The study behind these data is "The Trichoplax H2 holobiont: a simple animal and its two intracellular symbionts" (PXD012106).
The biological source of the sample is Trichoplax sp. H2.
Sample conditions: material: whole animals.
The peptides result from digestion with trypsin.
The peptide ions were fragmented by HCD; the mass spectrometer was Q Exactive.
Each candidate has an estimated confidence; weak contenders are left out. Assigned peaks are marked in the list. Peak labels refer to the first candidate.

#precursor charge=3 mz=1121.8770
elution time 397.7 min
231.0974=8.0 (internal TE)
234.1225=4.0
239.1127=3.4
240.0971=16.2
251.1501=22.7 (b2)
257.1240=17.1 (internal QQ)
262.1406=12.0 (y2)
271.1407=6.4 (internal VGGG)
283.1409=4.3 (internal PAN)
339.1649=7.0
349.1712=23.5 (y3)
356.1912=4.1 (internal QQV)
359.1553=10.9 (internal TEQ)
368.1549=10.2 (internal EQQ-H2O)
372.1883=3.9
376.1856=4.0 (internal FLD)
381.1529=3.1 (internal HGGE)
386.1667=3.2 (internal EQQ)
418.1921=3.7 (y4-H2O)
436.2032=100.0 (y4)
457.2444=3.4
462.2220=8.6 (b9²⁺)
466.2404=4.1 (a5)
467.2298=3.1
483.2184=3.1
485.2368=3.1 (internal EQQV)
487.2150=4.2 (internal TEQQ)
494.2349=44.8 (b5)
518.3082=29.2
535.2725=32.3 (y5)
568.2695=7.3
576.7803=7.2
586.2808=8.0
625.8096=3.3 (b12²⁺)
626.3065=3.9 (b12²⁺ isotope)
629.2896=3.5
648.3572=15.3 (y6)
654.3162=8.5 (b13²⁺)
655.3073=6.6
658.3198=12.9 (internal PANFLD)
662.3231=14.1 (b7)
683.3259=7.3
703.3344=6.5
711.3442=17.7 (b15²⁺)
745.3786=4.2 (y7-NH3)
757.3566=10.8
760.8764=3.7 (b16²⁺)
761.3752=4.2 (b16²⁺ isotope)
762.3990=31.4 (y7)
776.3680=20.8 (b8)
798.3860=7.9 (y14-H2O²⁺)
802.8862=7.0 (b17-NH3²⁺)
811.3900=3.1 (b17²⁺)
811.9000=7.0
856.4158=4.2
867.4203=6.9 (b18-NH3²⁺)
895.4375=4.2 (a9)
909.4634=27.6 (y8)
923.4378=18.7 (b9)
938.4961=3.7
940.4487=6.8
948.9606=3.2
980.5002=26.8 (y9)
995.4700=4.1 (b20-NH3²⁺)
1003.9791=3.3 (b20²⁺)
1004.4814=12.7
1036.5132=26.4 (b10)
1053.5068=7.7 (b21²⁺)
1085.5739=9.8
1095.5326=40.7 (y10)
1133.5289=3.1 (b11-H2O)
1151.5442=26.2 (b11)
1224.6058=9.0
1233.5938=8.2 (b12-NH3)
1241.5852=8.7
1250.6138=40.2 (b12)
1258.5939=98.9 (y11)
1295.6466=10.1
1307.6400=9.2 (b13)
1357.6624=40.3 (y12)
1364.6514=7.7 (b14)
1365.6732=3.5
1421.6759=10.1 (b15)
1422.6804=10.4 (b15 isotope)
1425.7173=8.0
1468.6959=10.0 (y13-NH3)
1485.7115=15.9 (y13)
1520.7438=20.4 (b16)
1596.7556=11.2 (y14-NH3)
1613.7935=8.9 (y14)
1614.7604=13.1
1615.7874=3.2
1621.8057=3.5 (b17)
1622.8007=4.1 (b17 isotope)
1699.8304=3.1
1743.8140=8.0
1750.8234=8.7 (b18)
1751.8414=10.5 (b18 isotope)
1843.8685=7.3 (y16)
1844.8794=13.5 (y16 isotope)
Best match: LHGGEPANFLDVGGGVTEQQVYDAFNLVSSDK
P(correct): 99%
Close rivals: none found
Modifications: none | Formula: C148H223N39O51 | Monoisotopic mass: 3362.6055 Da | Precursor error: +1.1 ppm | Matched intensity: 81% | Bonds covered: 26 of 31 | Protein: Succinate--CoA ligase [GDP-forming] subunit beta, mitochondrial (TRIADDRAFT_55336, B3RUL6) | Order not shown by the fragments: L1-H2, G3-E5, P6-A7, D31-K32